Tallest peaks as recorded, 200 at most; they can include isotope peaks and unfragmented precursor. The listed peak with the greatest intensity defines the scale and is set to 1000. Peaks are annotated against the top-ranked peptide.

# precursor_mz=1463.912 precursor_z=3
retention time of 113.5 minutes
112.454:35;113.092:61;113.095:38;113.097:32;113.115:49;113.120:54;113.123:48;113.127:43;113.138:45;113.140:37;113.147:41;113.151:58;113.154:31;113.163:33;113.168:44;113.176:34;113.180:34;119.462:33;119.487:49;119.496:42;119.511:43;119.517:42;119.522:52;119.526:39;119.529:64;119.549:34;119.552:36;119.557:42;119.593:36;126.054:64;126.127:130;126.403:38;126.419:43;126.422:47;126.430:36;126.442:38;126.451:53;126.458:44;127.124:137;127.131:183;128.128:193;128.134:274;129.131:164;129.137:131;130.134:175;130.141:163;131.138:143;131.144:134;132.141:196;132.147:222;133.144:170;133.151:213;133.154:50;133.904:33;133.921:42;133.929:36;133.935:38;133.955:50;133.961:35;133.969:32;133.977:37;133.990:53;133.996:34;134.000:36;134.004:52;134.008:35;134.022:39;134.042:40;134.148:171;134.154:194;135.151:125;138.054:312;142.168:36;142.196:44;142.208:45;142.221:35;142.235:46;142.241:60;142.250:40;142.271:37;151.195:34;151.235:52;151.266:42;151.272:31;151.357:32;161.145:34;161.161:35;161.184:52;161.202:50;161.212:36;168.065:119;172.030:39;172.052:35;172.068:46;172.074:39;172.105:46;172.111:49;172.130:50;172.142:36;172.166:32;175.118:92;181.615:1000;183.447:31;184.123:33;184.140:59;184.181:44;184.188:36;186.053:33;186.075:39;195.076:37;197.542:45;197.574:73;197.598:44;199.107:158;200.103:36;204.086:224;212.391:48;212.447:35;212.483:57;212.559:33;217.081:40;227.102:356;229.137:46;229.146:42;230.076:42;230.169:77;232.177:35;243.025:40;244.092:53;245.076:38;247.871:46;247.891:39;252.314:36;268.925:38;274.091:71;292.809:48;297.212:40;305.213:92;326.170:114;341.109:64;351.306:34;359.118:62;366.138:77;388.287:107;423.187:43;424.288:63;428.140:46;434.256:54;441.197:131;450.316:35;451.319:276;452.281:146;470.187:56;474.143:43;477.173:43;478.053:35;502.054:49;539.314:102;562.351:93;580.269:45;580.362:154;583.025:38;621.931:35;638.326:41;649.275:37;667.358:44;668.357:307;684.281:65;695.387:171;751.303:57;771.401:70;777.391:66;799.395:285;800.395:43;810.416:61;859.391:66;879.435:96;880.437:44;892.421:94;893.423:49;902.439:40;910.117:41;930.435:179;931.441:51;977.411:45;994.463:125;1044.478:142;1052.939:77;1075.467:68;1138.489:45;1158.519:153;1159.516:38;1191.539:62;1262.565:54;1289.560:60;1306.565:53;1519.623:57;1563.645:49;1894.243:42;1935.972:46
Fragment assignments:
reporter ion	126.127
reporter ion	127.124
reporter ion	127.131
reporter ion	128.128
reporter ion	128.134
reporter ion	129.131
reporter ion	129.137
reporter ion	130.134
reporter ion	130.141
reporter ion	131.138
reporter ion	131.144
reporter ion	132.141
reporter ion	132.147
reporter ion	133.144
reporter ion	133.151
reporter ion	133.154
reporter ion	134.148
reporter ion	134.154
reporter ion	135.151
internal GGD	230.076
internal DGA	244.092
whole tag	305.213
internal DLP	326.170
internal GGDE	359.118
a1	424.288
internal PEVD	441.197
y1	451.319
b1	452.281
b2	539.314
y2-18	562.351
y2	580.362
b3	668.357
y3	695.387
a4	771.401
b4	799.395
b4 iso1	800.395
y4	810.416
y5-98	879.435
y5-98 iso1	880.437
a5	902.439
b5	930.435
b5 iso1	931.441
y5	977.411
y6-98	994.463
b6	1044.478
b7	1158.519
b7 iso1	1159.516
b8	1289.560
Proposed peptide: (+304.21)-FSEMMNNMGGDEDVDLPEVDGADDDS(+79.97)QDS(+79.97)DDEK(+304.21) - 0.90
Mods: a TMTpro tag on the N-terminus, phosphorylation on S26, phosphorylation on S29 and a TMTpro tag on K33 | Elemental formula: C158[13C]14H265N39[15N]4O80P2S3 | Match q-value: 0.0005 | Protein match: Prostaglandin E synthase 3 (PTGES3, Q15185) | Residues the ladder does not order: G9-D28

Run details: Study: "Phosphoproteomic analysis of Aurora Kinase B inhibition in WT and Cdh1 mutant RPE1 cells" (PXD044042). The sample comes from Homo sapiens. Urea lysis, reduction/alkylation, LysC/trypsin digestion, TMT16 labelling, pooling, Fe-NTA phosphopeptide enrichment, StageTip desalting; hrMS2 on Orbitrap Eclipse (flow-through fractionated by basic reverse phase for RTS-SPS-MS3). The sample: strain: RPE1; material: cells; tmt mix: wild type and Cdh1 mutant, barasertib and untreated. The proteins had been digested by trypsin. Setup: Orbitrap Eclipse, HCD.